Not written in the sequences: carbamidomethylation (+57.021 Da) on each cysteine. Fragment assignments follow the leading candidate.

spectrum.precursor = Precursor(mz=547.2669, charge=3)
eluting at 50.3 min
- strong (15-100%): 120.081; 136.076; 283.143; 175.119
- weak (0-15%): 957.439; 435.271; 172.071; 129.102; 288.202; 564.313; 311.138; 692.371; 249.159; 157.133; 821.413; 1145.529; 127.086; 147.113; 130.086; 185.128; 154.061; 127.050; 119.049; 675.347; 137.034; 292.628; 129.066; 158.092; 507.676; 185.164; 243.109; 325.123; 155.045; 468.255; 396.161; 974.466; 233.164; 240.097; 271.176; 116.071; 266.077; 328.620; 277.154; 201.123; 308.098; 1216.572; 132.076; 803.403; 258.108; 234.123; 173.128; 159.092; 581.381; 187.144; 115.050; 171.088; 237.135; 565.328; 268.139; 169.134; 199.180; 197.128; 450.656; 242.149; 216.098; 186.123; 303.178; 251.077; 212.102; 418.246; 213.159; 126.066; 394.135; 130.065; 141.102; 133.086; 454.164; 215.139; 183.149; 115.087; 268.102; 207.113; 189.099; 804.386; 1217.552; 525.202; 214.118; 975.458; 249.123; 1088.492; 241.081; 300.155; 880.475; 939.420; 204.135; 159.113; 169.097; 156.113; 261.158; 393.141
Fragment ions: 175.119 [y1 +R], 288.202 [y2 +L], 435.271 [y3 +F], 564.313 [y4 +E], 692.371 [y5 +Q], 821.413 [y6 +E], 974.466 [y7 +H(ox)], 1145.529 [y9 +GN], 1216.572 [y10 +A], 311.138 [b2 +FY], 158.092 [y1-17], 271.176 [y2-17], 418.246 [y3-17], 675.347 [y5-17], 803.403 [y6-18], 804.386 [y6-17], 957.439 [y7-17], 283.143 [a2], 129.066 [internal-AG], 157.133 [internal-LA-28], 172.071 [internal-GN], 185.128 [internal-LA], 233.164 [internal-FL-28], 240.097 [internal-EQ-18], 242.149 [internal-LAG], 243.109 [internal-AGN], 249.159 [internal-YL-28], 258.108 [internal-EQ], 261.158 [internal-FL], 268.102 [internal-NH(ox)], 277.154 [internal-YL], 325.123 [internal-GNH(ox)], 396.161 [internal-AGNH(ox)], 454.164 [internal-GNH(ox)E], 525.202 [internal-NH(ox)EQ], 120.081 [imm F], 136.076 [imm Y]
Sequences that fit:
- FYLAGNH(ox)EQEFLR (prob. 90%)
Modified residues: oxidation on H7 | Formula: C75H106N20O22 | Cleavages seen: 10 of 12 | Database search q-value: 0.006 | Observed mass: 1638.779 Da

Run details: Proteins were proteolysed with trypsin. Fragmented by HCD.